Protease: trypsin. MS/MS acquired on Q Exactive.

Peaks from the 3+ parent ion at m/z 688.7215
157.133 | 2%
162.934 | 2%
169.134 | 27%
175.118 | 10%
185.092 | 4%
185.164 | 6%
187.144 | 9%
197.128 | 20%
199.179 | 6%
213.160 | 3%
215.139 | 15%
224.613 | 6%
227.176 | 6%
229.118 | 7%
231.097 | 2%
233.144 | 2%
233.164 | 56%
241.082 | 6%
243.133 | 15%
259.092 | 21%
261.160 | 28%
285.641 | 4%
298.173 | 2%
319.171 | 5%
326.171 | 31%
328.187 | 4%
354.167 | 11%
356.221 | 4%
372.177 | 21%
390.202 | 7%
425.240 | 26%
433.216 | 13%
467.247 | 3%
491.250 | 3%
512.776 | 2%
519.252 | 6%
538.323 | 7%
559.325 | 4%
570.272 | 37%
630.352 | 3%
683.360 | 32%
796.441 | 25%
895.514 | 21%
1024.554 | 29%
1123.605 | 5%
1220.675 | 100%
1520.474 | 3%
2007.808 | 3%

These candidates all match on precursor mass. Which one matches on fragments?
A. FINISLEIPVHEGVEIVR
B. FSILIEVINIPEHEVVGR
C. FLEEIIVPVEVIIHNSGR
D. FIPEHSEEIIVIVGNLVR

Option C: FLEEIIVPVEVIIHNSGR. Tally of matched b and y ions: 2 for A, 2 for B, 15 for C and 2 for D.

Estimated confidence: 99%
Labelled peaks: 169.13 internal VP-CO; 175.12 y1; 185.16 internal IV-CO; 197.13 internal VP; 199.18 internal II-CO; 213.16 internal IV; 215.14 internal LE-CO; 227.18 internal II; 229.12 internal VE; 231.10 internal EE-CO; 233.16 a2; 241.08 internal EE-H2O; 243.13 internal LE; 259.09 internal EE; 261.16 b2; 285.64 y5 2+; 319.17 y3; 326.17 internal PVE; 328.19 internal VEV; 354.17 internal LEE-H2O; 372.18 internal LEE; 390.20 b3; 425.24 internal VPVE; 433.22 y4; 491.25 a4; 512.78 y9 2+; 519.25 b4; 538.32 internal PVEVI; 570.27 y5; 683.36 y6; 796.44 y7; 895.51 y8; 1024.55 y9; 1123.61 y10; 1220.68 y11